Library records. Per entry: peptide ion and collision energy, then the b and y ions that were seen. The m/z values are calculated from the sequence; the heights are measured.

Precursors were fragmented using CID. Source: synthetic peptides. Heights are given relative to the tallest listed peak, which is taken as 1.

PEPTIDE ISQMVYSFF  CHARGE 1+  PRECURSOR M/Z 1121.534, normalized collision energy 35
m/z: 956.455; intensity: 1.00; label: b8
m/z: 722.354; intensity: 0.20; label: b6
m/z: 809.386; intensity: 0.16; label: b7
m/z: 921.417; intensity: 0.13; label: y7
m/z: 559.291; intensity: 0.12; label: b5
m/z: 793.359; intensity: 0.08; label: y6
m/z: 662.318; intensity: 0.03; label: y5
m/z: 329.182; intensity: 0.02; label: b3
m/z: 400.187; intensity: 0.02; label: y3
m/z: 1008.450; intensity: 0.01; label: y8

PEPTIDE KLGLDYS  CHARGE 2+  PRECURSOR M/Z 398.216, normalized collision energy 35
m/z: 690.382; intensity: 1.00; label: b6
m/z: 527.319; intensity: 0.27; label: b5
m/z: 412.292; intensity: 0.19; label: b4
m/z: 269.113; intensity: 0.16; label: y2
m/z: 384.140; intensity: 0.12; label: y3
m/z: 554.246; intensity: 0.11; label: y5
m/z: 242.186; intensity: 0.10; label: b2
m/z: 345.695; intensity: 0.08; label: b6 2+
m/z: 299.208; intensity: 0.02; label: b3
m/z: 497.224; intensity: 0.02; label: y4

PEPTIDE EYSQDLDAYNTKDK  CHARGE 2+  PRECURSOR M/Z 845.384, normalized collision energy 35
m/z: 699.331; intensity: 1.00; label: y12 2+
m/z: 954.453; intensity: 0.84; label: y8
m/z: 605.325; intensity: 0.77; label: y5
m/z: 1067.537; intensity: 0.73; label: y9
m/z: 1182.564; intensity: 0.53; label: y10
m/z: 768.389; intensity: 0.39; label: y6
m/z: 780.862; intensity: 0.25; label: y13 2+
m/z: 1397.654; intensity: 0.17; label: y12
m/z: 491.282; intensity: 0.16; label: y4
m/z: 655.815; intensity: 0.11; label: y11 2+
m/z: 772.331; intensity: 0.11; label: b13 2+
m/z: 839.426; intensity: 0.11; label: y7
m/z: 1543.655; intensity: 0.11; label: b13
m/z: 1310.622; intensity: 0.08; label: y11
m/z: 262.140; intensity: 0.07; label: y2
m/z: 390.235; intensity: 0.07; label: y3
m/z: 623.231; intensity: 0.07; label: b5
m/z: 1085.442; intensity: 0.07; label: b9
m/z: 736.315; intensity: 0.05; label: b6
m/z: 922.379; intensity: 0.05; label: b8
m/z: 534.272; intensity: 0.04; label: y9 2+
m/z: 591.786; intensity: 0.04; label: y10 2+
m/z: 1300.533; intensity: 0.04; label: b11
m/z: 293.113; intensity: 0.03; label: b2
m/z: 508.204; intensity: 0.03; label: b4
m/z: 1199.485; intensity: 0.03; label: b10
m/z: 1428.628; intensity: 0.03; label: b12
m/z: 380.145; intensity: 0.01; label: b3

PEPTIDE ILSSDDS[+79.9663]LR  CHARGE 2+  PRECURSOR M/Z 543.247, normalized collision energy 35
m/z: 859.319; intensity: 1.00; label: y7
m/z: 227.175; intensity: 0.27; label: b2
m/z: 516.266; intensity: 0.11; label: b5
m/z: 772.287; intensity: 0.09; label: y6
m/z: 486.705; intensity: 0.06; label: y8 2+
m/z: 314.207; intensity: 0.05; label: b3
m/z: 430.163; intensity: 0.05; label: y7 2+
m/z: 685.255; intensity: 0.05; label: y5
m/z: 288.203; intensity: 0.04; label: y2
m/z: 570.228; intensity: 0.04; label: y4
m/z: 455.201; intensity: 0.03; label: y3
m/z: 972.403; intensity: 0.03; label: y8
m/z: 175.119; intensity: 0.02; label: y1
m/z: 401.239; intensity: 0.02; label: b4

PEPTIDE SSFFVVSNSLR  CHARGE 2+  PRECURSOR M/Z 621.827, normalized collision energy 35
m/z: 675.378; intensity: 1.00; label: y6
m/z: 576.310; intensity: 0.77; label: y5
m/z: 774.447; intensity: 0.48; label: y7
m/z: 568.277; intensity: 0.47; label: b5
m/z: 667.345; intensity: 0.36; label: b6
m/z: 489.278; intensity: 0.33; label: y4
m/z: 534.795; intensity: 0.28; label: y9 2+
m/z: 921.515; intensity: 0.27; label: y8
m/z: 469.208; intensity: 0.20; label: b4
m/z: 754.377; intensity: 0.19; label: b7
m/z: 288.203; intensity: 0.17; label: y2
m/z: 375.235; intensity: 0.14; label: y3
m/z: 955.452; intensity: 0.13; label: b9
m/z: 1068.584; intensity: 0.12; label: y9
m/z: 322.140; intensity: 0.08; label: b3
m/z: 578.311; intensity: 0.08; label: y10 2+
m/z: 461.261; intensity: 0.05; label: y8 2+
m/z: 868.420; intensity: 0.05; label: b8
m/z: 387.727; intensity: 0.02; label: y7 2+
m/z: 175.071; intensity: 0.01; label: b2

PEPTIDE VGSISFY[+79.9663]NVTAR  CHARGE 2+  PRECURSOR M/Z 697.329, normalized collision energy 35
m/z: 1037.445; intensity: 1.00; label: y8
m/z: 950.413; intensity: 0.32; label: y7
m/z: 803.345; intensity: 0.25; label: y6
m/z: 519.226; intensity: 0.14; label: y8 2+
m/z: 575.768; intensity: 0.14; label: y9 2+
m/z: 347.204; intensity: 0.11; label: y3
m/z: 560.315; intensity: 0.08; label: y5
m/z: 619.284; intensity: 0.07; label: y10 2+
m/z: 1047.455; intensity: 0.05; label: b9
m/z: 244.129; intensity: 0.04; label: b3
m/z: 246.156; intensity: 0.04; label: y2
m/z: 357.213; intensity: 0.04; label: b4
m/z: 446.272; intensity: 0.03; label: y4
m/z: 647.795; intensity: 0.03; label: y11 2+
m/z: 444.245; intensity: 0.02; label: b5
m/z: 475.710; intensity: 0.02; label: y7 2+
m/z: 591.314; intensity: 0.02; label: b6
m/z: 1148.502; intensity: 0.02; label: b10
m/z: 1150.529; intensity: 0.02; label: y9
m/z: 834.343; intensity: 0.01; label: b7
m/z: 948.386; intensity: 0.01; label: b8
m/z: 1219.539; intensity: 0.01; label: b11

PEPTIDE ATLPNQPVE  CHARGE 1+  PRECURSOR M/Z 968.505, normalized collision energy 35
m/z: 683.336; intensity: 1.00; label: y6
m/z: 625.330; intensity: 0.34; label: b6
m/z: 796.420; intensity: 0.31; label: y7
m/z: 821.452; intensity: 0.18; label: b8
m/z: 472.240; intensity: 0.04; label: y4
m/z: 344.182; intensity: 0.03; label: y3
m/z: 722.383; intensity: 0.02; label: b7

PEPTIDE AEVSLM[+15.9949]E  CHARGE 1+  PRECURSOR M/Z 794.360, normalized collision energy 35
m/z: 647.307; intensity: 1.00; label: b6
m/z: 594.280; intensity: 0.64; label: y5
m/z: 295.096; intensity: 0.54; label: y2
m/z: 495.212; intensity: 0.49; label: y4
m/z: 500.271; intensity: 0.44; label: b5
m/z: 408.180; intensity: 0.25; label: y3
m/z: 300.155; intensity: 0.12; label: b3
m/z: 387.187; intensity: 0.04; label: b4

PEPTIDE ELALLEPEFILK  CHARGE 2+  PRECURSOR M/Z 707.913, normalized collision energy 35
m/z: 875.487; intensity: 1.00; label: y7
m/z: 746.445; intensity: 0.92; label: y6
m/z: 988.571; intensity: 0.70; label: y8
m/z: 669.382; intensity: 0.26; label: b6
m/z: 540.339; intensity: 0.21; label: b5
m/z: 427.255; intensity: 0.17; label: b4
m/z: 1101.655; intensity: 0.16; label: y9
m/z: 314.171; intensity: 0.11; label: b3
m/z: 1172.693; intensity: 0.11; label: y10
m/z: 243.134; intensity: 0.05; label: b2
m/z: 1155.630; intensity: 0.05; label: b10
m/z: 494.789; intensity: 0.04; label: y8 2+
m/z: 586.850; intensity: 0.04; label: y10 2+
m/z: 1268.714; intensity: 0.04; label: b11
m/z: 260.197; intensity: 0.03; label: y2
m/z: 1042.546; intensity: 0.03; label: b9
m/z: 373.281; intensity: 0.02; label: y3
m/z: 520.349; intensity: 0.02; label: y4
m/z: 551.331; intensity: 0.02; label: y9 2+

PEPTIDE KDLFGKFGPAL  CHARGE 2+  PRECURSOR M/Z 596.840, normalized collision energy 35
m/z: 689.398; intensity: 1.00; label: y7
m/z: 1064.578; intensity: 0.84; label: y10
m/z: 836.466; intensity: 0.77; label: y8
m/z: 949.551; intensity: 0.55; label: y9
m/z: 504.282; intensity: 0.35; label: y5
m/z: 531.293; intensity: 0.29; label: b10 2+
m/z: 357.213; intensity: 0.21; label: y4
m/z: 244.129; intensity: 0.19; label: b2
m/z: 893.488; intensity: 0.12; label: b8
m/z: 561.303; intensity: 0.11; label: b5
m/z: 300.192; intensity: 0.10; label: y3
m/z: 632.377; intensity: 0.10; label: y6
m/z: 345.203; intensity: 0.04; label: y7 2+
m/z: 475.279; intensity: 0.04; label: y9 2+
m/z: 495.774; intensity: 0.04; label: b9 2+
m/z: 447.248; intensity: 0.03; label: b8 2+
m/z: 532.792; intensity: 0.02; label: y10 2+
m/z: 1061.578; intensity: 0.02; label: b10

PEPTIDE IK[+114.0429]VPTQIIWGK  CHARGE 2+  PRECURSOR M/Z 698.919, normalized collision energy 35
m/z: 942.541; intensity: 1.00; label: y8
m/z: 1041.609; intensity: 0.57; label: y9
m/z: 455.298; intensity: 0.44; label: b3
m/z: 642.377; intensity: 0.37; label: y10 2+
m/z: 471.774; intensity: 0.23; label: y8 2+
m/z: 356.229; intensity: 0.16; label: b2
m/z: 552.350; intensity: 0.14; label: b4
m/z: 503.298; intensity: 0.12; label: y4
m/z: 1007.625; intensity: 0.12; label: b8
m/z: 390.214; intensity: 0.09; label: y3
m/z: 616.382; intensity: 0.09; label: y5
m/z: 372.724; intensity: 0.08; label: y6 2+
m/z: 845.488; intensity: 0.08; label: y7
m/z: 894.541; intensity: 0.07; label: b7
m/z: 653.398; intensity: 0.06; label: b5
m/z: 597.356; intensity: 0.05; label: b9 2+
m/z: 504.316; intensity: 0.04; label: b8 2+
m/z: 625.866; intensity: 0.04; label: b10 2+
m/z: 781.457; intensity: 0.04; label: b6
m/z: 1193.704; intensity: 0.04; label: b9
m/z: 1250.726; intensity: 0.03; label: b10
m/z: 327.203; intensity: 0.02; label: b5 2+
m/z: 391.232; intensity: 0.02; label: b6 2+
m/z: 447.774; intensity: 0.02; label: b7 2+
m/z: 204.134; intensity: 0.01; label: y2
m/z: 521.308; intensity: 0.01; label: y9 2+
m/z: 744.440; intensity: 0.01; label: y6

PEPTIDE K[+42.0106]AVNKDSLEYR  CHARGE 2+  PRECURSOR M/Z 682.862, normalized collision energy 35
m/z: 338.182; intensity: 1.00; label: y2
m/z: 667.341; intensity: 1.00; label: y5
m/z: 782.368; intensity: 0.97; label: y6
m/z: 1024.506; intensity: 0.94; label: y8
m/z: 1027.542; intensity: 0.69; label: b9
m/z: 1123.574; intensity: 0.59; label: y9
m/z: 910.463; intensity: 0.51; label: y7
m/z: 341.218; intensity: 0.46; label: b3
m/z: 698.383; intensity: 0.35; label: b6
m/z: 562.291; intensity: 0.33; label: y9 2+
m/z: 597.809; intensity: 0.29; label: y10 2+
m/z: 242.150; intensity: 0.25; label: b2
m/z: 467.225; intensity: 0.15; label: y3
m/z: 580.309; intensity: 0.12; label: y4
m/z: 455.261; intensity: 0.11; label: b4
m/z: 512.757; intensity: 0.10; label: y8 2+
m/z: 898.499; intensity: 0.09; label: b8
m/z: 455.735; intensity: 0.08; label: y7 2+
m/z: 583.356; intensity: 0.08; label: b5
m/z: 1190.605; intensity: 0.08; label: b10
m/z: 1194.611; intensity: 0.08; label: y10
m/z: 785.415; intensity: 0.05; label: b7
m/z: 449.753; intensity: 0.02; label: b8 2+
m/z: 595.806; intensity: 0.02; label: b10 2+
m/z: 514.275; intensity: 0.01; label: b9 2+